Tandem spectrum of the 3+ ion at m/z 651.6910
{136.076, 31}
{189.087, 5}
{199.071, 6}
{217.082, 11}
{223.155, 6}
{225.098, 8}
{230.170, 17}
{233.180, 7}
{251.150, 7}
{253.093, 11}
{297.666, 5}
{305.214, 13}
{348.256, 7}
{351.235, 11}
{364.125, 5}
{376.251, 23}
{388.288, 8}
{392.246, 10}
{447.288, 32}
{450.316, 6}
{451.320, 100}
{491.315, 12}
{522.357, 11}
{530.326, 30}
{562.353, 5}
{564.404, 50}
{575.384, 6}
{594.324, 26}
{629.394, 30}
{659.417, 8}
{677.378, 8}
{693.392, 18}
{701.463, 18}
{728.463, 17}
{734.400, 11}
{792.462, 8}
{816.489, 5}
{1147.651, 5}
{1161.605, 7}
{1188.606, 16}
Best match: [TMTpro]-AAM[Oxidation]VVSEEDHLK[TMTpro]
Assignment confidence: 99%
Not ruled out: none found
Modified residues: a TMTpro tag on the N-terminus, oxidation on M3 and a TMTpro tag on K12
Molecular formula: C72[13C]14H143N17[15N]4O27S
Calculated monoisotopic mass: 1952.0534 Da
Bond coverage: 9 of 11
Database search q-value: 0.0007
Organism: Rattus norvegicus
Measured neutral mass: 1952.051 Da
Residues whose order the peaks leave open: S6-E8
Explained peaks: 189.087 -> SE-CO internal | 199.071 -> SE-H2O internal | 217.082 -> SE internal | 223.155 -> HL-CO internal | 225.098 -> DH-CO internal | 251.150 -> HL internal | 253.093 -> DH internal | 305.214 -> whole tag | 348.256 -> a1 | 351.235 -> y3++ | 376.251 -> b1 | 447.288 -> b2 | 451.320 -> y1 | 530.326 -> b3-CH4SO | 564.404 -> y2 | 594.324 -> b3 | 629.394 -> b4-CH4SO | 693.392 -> b4 | 701.463 -> y3 | 728.463 -> b5-CH4SO | 792.462 -> b5 | 816.489 -> y4 | 1161.605 -> y7 | 1188.606 -> b9-CH4SO

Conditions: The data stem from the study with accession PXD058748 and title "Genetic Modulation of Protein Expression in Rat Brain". The sample comes from Rattus norvegicus. The protease here was trypsin. Instrument and fragmentation method: Orbitrap Fusion, HCD.